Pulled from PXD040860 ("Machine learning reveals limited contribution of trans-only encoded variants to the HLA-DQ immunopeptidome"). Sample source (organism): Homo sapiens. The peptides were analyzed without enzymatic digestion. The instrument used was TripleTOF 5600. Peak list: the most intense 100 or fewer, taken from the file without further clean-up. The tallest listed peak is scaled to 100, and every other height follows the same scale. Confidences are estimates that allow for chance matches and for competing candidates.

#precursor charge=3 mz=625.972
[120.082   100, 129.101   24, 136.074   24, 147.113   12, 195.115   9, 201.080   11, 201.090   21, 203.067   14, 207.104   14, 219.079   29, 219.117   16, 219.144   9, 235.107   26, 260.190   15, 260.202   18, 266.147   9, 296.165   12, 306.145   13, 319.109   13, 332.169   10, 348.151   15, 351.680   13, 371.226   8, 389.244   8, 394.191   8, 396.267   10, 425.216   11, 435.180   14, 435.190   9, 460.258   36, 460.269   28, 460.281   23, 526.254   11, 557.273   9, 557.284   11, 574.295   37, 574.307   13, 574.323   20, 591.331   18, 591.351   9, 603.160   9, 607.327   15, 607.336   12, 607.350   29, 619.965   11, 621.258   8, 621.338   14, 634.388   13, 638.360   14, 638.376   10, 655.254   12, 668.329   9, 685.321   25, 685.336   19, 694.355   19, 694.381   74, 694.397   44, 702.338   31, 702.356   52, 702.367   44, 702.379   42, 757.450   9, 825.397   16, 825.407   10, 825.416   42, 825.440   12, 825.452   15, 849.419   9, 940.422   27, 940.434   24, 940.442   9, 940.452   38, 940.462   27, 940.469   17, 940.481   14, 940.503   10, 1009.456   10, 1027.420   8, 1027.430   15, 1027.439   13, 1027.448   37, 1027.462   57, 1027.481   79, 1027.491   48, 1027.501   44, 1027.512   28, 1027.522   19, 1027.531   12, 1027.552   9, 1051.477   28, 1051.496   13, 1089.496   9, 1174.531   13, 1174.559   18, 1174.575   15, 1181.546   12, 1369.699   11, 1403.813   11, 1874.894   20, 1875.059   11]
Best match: KM(+15.99)ALNQFSDMSFAEIK
Probability correct: 99%
Mods: oxidation on M2
Calculated mass: 1874.8907 Da
Intensity explained: 35%
Bond coverage: 12 of 15
Precursor neutral mass: 1874.894 Da
Peak annotations:
| m/z | ion |
|---|---|
| 120.082 | Imm-F |
| 1027.481 | y9 |
| 694.381 | y6 |
| 702.356 | b6 |
| 825.416 | y7 |
| 460.258 | b4 |
| 607.350 | y5 |
| 129.101 | y1-H2O |
| 460.281 | y4 |
| 685.336 | b6-NH3 |
| 260.202 | y2 |
| 348.151 | int. FAE |
| 638.360 | b6-CH4SO |
| 1174.531 | y10 |
| 351.680 | b6 2+ |
| 574.307 | b5 |
| 1051.496 | b9 |
| 306.145 | int. SFA |
| 147.113 | y1 |
| 425.216 | b7 2+ |
| 619.965 | precursor-H2O 3+ |
| 526.254 | b9 2+ |
| 396.267 | b4-CH4SO |
| 332.169 | int. M(+15.99)AL |
| 1009.456 | y9-H2O |
| 435.190 | int. SFAE |
| 557.273 | b5-NH3 |
| 940.442 | y8 |
| 849.419 | b7 |
| 371.226 | y3-H2O |
| 389.244 | y3 |